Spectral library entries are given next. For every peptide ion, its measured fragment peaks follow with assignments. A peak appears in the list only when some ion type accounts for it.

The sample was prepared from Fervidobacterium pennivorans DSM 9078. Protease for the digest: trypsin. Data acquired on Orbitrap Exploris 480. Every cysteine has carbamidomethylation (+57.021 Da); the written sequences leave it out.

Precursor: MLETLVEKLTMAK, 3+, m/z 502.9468
129.1021:31 [y1-18]
130.0861:13 [y1-17]
147.1125:23 [y1]
185.1646:6 [int. LV-28]
187.1433:15 [int. TL-28]
197.1284:4 [int. TL-18]
200.1400:3 [y2-18]
201.1228:3 [y2-17]
203.1028:5 [int. ET-28]
213.0867:14 [int. ET-18]
213.1602:3 [int. LV]
215.1386:28 [int. TL]
217.1365:100 [a2]
218.1468:15 [y2]
231.0964:9 [int. ET]
243.1333:21 [int. LE]
245.1313:13 [b2]
326.1697:20 [int. LET-18]
342.2006:3 [int. LVE]
344.1805:19 [int. LET]
349.1910:6 [y3]
374.1728:3 [b3]
401.7291:3 [y7-18^2+]
443.2510:4 [int. ETLV]
450.2366:12 [y4]
460.2685:7 [y8^2+]
516.8093:9 [y9^2+]
545.3160:4 [y5-18]
563.3201:12 [y5]
567.3334:13 [y10^2+]
622.8450:12 [y11-18^2+]
631.8532:18 [y11^2+]
679.8888:2 [y12-17^2+]
688.3983:5 [y12^2+]
688.8997:6 [y12^2+ iso1]
691.4155:15 [y6]
802.4495:6 [y7-18]
820.4575:38 [y7]
919.5249:33 [y8]
1032.6074:12 [y9]
1133.6610:9 [y10]
Assignment confidence: very high

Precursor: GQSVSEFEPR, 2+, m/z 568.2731
120.0806:17 [F immonium]
158.0925:6 [a2]
159.1128:12 [int. SV-28]
169.0606:36 [b2-17]
175.1189:10 [y1]
186.0871:56 [b2]
187.1087:6 [int. SV]
199.0713:3 [int. SE-18]
217.0805:4 [int. SE]
255.1087:36 [b3-18]
255.1450:15 [y2-17]
256.0929:6 [b3-17]
272.1714:59 [y2]
273.1194:19 [b3]
354.1768:6 [b4-18]
401.2148:5 [y3]
548.2831:23 [y4]
677.3232:17 [y5]
764.3559:100 [y6]
863.4254:29 [y7]
932.4409:6 [y8-18]
950.4566:90 [y8]
Assignment confidence: very high